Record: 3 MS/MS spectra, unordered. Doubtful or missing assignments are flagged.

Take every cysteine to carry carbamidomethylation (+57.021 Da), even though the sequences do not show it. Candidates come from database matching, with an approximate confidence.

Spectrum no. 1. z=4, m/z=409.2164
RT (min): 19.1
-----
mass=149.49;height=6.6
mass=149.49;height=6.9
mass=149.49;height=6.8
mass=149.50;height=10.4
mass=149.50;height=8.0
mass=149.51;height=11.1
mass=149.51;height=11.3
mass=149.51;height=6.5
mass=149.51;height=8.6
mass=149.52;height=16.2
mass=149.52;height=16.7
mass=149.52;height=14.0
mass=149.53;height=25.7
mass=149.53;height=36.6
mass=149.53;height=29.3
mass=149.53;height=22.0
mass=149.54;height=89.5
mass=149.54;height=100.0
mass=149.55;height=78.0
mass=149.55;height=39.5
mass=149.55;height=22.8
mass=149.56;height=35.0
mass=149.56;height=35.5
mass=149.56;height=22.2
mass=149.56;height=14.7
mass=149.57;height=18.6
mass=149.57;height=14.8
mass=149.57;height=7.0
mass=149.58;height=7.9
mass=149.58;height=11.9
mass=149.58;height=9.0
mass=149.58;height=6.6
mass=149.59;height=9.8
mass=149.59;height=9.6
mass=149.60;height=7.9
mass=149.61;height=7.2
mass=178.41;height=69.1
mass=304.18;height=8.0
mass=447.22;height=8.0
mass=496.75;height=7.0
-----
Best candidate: RFPEEPHVPLEQR
Confidence: fairly high
Ions assigned: b2+ +RF = 304.18; b7++ = 447.22; b8++ +V = 496.75

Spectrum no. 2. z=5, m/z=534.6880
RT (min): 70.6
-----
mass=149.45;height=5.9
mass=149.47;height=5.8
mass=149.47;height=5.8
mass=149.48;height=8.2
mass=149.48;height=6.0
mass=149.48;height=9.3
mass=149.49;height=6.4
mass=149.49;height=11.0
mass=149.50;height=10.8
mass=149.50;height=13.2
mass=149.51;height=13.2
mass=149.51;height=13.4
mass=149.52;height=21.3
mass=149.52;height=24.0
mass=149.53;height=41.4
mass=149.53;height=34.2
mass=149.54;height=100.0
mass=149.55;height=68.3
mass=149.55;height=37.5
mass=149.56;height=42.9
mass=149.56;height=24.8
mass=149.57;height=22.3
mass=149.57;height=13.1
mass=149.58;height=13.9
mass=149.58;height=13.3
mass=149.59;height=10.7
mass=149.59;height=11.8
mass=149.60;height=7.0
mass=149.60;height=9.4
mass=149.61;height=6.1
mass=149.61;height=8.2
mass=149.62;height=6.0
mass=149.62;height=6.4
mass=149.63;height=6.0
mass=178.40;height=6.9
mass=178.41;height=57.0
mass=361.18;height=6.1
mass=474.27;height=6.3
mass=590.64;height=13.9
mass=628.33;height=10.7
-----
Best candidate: LREGAAHLGQQSAHLAELIAELEGR
Confidence: low
Ions assigned: y3+ +EGR = 361.18; y4+ +L = 474.27; b17+++ = 590.64; b18+++ +L = 628.33

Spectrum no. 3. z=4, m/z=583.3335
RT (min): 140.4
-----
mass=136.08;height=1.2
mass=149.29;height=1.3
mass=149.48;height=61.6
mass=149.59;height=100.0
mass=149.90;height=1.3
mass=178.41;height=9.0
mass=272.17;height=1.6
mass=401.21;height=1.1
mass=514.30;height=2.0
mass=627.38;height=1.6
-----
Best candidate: YQVLLDGLVLQGLYQLLEPR
Confidence: low
Ions assigned: y2+ +PR = 272.17; y3+ +E = 401.21; y4+ +L = 514.30; y5+ +L = 627.38; immonium Y = 136.08

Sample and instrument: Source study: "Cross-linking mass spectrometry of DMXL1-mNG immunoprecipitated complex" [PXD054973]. Sample origin: Homo sapiens. The sample: strain: U2OS; material: cells; genotype: DMXL1-mNeonGreen tagged; extract: anti-mNeonGreen immunoprecipitate, DSSO cross-linked peptides. Protein digestion was performed with trypsin. Instrument: Orbitrap Fusion Lumos (fragmentation by HCD).